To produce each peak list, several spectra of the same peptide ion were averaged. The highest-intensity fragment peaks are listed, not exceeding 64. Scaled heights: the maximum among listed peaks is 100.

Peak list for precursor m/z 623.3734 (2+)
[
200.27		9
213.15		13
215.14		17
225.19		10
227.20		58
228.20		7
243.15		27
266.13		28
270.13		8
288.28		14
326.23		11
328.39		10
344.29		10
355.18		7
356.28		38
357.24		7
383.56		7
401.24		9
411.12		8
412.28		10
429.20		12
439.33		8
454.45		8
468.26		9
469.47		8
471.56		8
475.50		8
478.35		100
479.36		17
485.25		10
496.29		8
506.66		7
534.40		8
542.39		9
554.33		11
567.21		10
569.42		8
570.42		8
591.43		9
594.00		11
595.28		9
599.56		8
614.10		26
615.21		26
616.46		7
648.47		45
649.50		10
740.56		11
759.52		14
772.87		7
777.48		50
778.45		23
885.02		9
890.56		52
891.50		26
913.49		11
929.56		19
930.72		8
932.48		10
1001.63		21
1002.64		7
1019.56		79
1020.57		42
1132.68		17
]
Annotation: 266.13 -> y2; 478.35 -> y4; 591.43 -> y5; 648.47 -> y6; 777.48 -> y7; 890.56 -> y8; 1019.56 -> y9; 1132.68 -> y10; 227.20 -> b2; 356.28 -> b3; 1001.63 -> y9-H2O; 570.42 -> a5; 357.24 -> b3 iso1; 479.36 -> y4 iso1; 649.50 -> y6 iso1; 778.45 -> y7 iso1; 891.50 -> y8 iso1; 1020.57 -> y9 iso1
Best candidate: ILEIEGLPDL(+6.02)K
Posterior probability: 0.99
Elemental formula: C51[13C]6H98N12O18
Monoisotopic mass: 1244.7323 Da
Explained intensity: 56%
Protein: Aconitate hydratase B (acnB, P36683)
Location: 578-588
Protein's organism: Escherichia coli
Residues whose order the peaks leave open: P8-D9, L10-K11

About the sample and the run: The sample material stems from Escherichia coli. Fragmentation | HCD. Fragments were measured at unit resolution, so match them within 0.5 m/z.